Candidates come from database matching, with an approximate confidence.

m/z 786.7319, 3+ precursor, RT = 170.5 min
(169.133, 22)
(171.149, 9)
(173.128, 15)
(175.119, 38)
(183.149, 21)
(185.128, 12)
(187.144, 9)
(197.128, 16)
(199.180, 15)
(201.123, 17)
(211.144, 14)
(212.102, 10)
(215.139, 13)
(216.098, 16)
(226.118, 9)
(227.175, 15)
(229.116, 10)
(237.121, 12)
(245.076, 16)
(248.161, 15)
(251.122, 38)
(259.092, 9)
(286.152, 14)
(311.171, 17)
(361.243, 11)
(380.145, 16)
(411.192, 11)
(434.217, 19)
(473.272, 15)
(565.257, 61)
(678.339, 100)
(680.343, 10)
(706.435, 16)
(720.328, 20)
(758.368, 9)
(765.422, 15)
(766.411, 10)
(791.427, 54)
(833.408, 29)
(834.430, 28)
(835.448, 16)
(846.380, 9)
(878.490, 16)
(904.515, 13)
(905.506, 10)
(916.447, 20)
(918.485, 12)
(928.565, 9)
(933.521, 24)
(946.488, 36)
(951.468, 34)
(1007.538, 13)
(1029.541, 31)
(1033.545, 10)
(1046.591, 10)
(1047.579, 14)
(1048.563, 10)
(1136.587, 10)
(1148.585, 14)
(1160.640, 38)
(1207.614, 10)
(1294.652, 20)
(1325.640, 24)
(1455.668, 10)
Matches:
* IPIHNEEITYDELILMMQR (0.99)
Molecular formula: C104H168N26O32S2; Monoisotopic mass: 2357.1759 Da; Mass error: -0.9 ppm; Matched intensity: 42%; Protein match: Sugar nucleotide epimerase related (A0A3Q0KQB7); Residues: 20-38; Organism: Schistosoma mansoni; Precursor neutral mass: 2357.174 Da; Stretches of unproven order: I1-P2, I3-E7, T9-Y10, M17-Q18
Fragment assignments:
mz,ion
175.119,y1
183.149,a2
211.144,b2
286.152,y2-NH3
380.145,TYD internal
434.217,y3
565.257,y4
678.339,y5
720.328,PIHNEE internal
791.427,y6
833.408,b7
904.515,y7
946.488,b8
1029.541,b9-H2O
1033.545,y8
1148.585,y9
1325.640,b11

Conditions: The sample material stems from Schistosoma mansoni. Sample details: material: male head; time: adult, 45 days after mouse infection; sex: male. Digested with trypsin.